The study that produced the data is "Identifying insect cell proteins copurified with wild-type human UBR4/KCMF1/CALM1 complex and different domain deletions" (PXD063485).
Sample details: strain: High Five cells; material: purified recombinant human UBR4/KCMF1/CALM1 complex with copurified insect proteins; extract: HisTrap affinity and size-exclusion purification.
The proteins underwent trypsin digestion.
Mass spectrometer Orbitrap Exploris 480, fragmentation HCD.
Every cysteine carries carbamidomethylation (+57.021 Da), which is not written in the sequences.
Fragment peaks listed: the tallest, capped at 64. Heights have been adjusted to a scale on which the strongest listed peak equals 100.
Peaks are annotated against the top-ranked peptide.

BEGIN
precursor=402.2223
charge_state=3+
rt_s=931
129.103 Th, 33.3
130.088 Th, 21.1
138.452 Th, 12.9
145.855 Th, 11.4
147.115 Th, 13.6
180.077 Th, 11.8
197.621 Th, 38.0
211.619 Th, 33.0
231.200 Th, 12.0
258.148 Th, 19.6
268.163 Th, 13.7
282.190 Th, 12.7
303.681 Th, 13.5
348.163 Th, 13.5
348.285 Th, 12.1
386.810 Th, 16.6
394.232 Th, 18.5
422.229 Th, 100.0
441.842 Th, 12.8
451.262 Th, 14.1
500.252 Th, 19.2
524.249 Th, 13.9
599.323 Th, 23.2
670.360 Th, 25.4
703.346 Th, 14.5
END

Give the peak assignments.
y1 (147.12); y4 (500.25); y5 (599.32); y6 (670.36); b3 (422.23); b3++ (211.62); b4++ (268.16); b5++ (303.68); y1-H2O (129.10); y1-NH3 (130.09); y2-H2O (258.15); a3 (394.23)

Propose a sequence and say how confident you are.
- RQHLAVSHEK: 99%

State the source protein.
Protein purity of essence (LOC113494523, A0A7E5VK81), residues 1974 to 1983.

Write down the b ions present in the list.
b3, b4 and b5.